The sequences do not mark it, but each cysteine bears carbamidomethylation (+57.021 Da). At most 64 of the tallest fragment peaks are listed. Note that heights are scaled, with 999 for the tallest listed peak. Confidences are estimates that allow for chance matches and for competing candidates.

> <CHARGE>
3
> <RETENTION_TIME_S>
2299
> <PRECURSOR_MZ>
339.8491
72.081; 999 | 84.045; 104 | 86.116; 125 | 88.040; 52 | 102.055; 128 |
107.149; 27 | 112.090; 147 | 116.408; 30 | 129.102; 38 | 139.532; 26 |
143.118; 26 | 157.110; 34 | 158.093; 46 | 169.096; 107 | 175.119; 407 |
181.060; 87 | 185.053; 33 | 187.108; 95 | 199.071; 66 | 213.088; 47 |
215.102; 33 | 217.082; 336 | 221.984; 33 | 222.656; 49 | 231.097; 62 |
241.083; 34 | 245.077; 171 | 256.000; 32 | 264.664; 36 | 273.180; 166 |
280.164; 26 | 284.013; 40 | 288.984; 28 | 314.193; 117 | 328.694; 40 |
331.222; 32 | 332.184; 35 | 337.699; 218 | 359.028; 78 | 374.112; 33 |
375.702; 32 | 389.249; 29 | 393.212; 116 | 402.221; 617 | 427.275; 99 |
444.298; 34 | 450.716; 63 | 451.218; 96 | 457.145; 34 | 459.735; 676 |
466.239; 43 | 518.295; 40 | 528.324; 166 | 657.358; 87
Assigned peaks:
mz,ion
72.08,imm. V
84.05,imm. E-H2O
88.04,imm. D
102.06,imm. E
157.11,y1-H2O
158.09,y1-NH3
175.12,y1
187.11,a2
213.09,internal-ET-H2O
215.10,b2
217.08,internal-DE-CO
222.66,y3++
231.10,internal-ET
245.08,internal-DE
264.66,y4-NH3++
273.18,y4++
314.19,y2-NH3
328.69,y5-H2O++
331.22,y2
337.70,y5++
393.21,y6-H2O++
402.22,y6++
427.28,y3-NH3
444.30,y3
451.22,y7-NH3++
459.74,y7++
528.32,y4-NH3
657.36,y5-NH3
Call: VDEETLRR [99%]
Formula: C41H72N14O16; Mass error: +0.4 ppm; Matched intensity: 80%; Bonds covered: 7 of 7; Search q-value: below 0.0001; Source protein: Aspartate--ammonia ligase (asnA, Q04IJ8); Protein positions: 256-263; Protein's organism: Streptococcus pneumoniae; Measured neutral mass: 1016.525 Da

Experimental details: Organisms in this study: Streptococcus pneumoniae TIGR4 and Streptococcus pneumoniae D39. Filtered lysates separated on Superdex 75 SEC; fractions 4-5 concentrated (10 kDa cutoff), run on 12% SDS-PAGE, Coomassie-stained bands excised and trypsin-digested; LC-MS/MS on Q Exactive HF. Cleavage enzyme: trypsin. The data come from Q Exactive HF.